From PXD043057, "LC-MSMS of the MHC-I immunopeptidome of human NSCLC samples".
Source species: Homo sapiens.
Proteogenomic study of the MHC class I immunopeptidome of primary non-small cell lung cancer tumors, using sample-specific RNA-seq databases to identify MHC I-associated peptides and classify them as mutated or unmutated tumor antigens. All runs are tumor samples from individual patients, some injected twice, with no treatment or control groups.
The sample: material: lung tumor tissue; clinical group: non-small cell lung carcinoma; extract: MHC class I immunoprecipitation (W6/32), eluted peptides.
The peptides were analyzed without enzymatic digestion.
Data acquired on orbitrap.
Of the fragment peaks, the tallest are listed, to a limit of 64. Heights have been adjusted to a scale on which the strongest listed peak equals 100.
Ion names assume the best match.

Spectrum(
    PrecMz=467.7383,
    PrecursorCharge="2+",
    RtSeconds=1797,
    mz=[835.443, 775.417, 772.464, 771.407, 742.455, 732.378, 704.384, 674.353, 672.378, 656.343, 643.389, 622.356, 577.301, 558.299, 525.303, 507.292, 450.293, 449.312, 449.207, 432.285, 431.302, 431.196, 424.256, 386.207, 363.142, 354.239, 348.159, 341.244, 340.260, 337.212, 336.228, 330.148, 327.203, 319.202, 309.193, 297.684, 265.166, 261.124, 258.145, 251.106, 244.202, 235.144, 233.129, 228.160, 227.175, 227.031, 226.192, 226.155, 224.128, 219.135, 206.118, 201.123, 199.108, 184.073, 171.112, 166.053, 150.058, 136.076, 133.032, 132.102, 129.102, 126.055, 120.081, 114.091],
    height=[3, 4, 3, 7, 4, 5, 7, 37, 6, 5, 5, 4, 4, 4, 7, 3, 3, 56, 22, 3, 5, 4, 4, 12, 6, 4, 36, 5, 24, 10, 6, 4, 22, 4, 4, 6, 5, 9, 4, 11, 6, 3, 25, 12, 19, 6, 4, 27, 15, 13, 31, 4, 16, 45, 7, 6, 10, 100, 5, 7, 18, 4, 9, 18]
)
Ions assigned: 150.058 -> y1 | 251.106 -> y2 | 348.159 -> y3 | 449.207 -> y4 | 577.301 -> y5 | 674.353 -> y6 | 771.407 -> y7 | 386.207 -> y7^2+ | 261.124 -> b2 | 330.148 -> y3-H2O | 431.196 -> y4-H2O | 656.343 -> y6-H2O | 233.129 -> a2 | 309.193 -> internal PKT-H2O | 327.203 -> internal PKT | 424.256 -> internal PPKT | 525.303 -> internal PKTPT | 622.356 -> internal PPKTPT | 136.076 -> immonium Y
What it could be:
1) YPPKTPTM	0.99
Modifications: none; Calculated monoisotopic mass: 933.4630 Da; Error: -1.0 ppm; Matched intensity: 41%; Taxon: Homo sapiens